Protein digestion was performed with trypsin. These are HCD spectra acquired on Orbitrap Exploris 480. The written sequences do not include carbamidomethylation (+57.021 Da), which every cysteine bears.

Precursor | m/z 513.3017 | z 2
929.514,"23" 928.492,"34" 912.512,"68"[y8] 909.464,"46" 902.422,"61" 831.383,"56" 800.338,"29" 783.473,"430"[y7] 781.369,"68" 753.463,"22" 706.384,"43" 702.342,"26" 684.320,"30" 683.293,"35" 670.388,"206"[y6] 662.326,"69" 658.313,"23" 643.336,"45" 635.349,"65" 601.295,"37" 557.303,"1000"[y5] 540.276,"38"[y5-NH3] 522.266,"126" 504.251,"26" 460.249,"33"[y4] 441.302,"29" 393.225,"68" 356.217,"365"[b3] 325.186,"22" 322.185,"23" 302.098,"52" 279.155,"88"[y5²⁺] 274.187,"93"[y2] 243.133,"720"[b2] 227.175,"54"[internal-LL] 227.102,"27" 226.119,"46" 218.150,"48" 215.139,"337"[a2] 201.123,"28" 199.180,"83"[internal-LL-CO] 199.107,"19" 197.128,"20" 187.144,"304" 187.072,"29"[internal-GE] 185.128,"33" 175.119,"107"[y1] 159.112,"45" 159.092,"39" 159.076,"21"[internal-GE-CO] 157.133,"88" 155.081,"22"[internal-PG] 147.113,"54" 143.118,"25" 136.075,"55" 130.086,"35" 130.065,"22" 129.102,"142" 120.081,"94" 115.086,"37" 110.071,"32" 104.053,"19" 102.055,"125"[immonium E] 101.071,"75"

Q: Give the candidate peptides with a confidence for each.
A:
- LELLPGEVR | confident, 99%

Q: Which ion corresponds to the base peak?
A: The identity of the m/z 557.303 peak is y5: the last 5 residues (PGEVR), charge 1+.